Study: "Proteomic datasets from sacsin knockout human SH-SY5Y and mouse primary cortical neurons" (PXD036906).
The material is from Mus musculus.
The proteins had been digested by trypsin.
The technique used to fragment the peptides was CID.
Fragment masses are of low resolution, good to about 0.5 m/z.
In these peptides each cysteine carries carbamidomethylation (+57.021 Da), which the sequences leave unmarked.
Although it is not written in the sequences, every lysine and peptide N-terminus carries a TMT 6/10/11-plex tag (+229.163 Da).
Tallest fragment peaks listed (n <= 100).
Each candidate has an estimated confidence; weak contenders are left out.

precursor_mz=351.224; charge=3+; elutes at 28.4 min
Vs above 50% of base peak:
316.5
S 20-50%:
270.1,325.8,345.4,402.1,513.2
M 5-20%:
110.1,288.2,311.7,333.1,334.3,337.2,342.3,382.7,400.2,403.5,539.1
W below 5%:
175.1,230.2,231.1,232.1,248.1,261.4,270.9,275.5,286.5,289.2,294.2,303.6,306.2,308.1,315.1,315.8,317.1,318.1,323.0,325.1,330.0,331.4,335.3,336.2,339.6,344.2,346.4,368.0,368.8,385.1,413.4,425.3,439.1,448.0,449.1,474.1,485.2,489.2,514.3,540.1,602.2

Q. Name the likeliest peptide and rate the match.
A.
- IGLHNLR (0.95)

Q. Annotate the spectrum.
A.
- Imm-H, 110.1
- y1, 175.1
- y4++ or y2-H2O, 270.1
- y2, 288.2
- b4++, 325.8
- prec-H2O+++, 345.4
- b5++, 382.7
- b2, 400.2
- y3, 402.1
- a3, 485.2
- b3, 513.2
- b3 13C, 514.3

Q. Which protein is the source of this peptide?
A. Multidrug resistance-associated protein 1 (Abcc1, O35379), residues 1358 to 1364.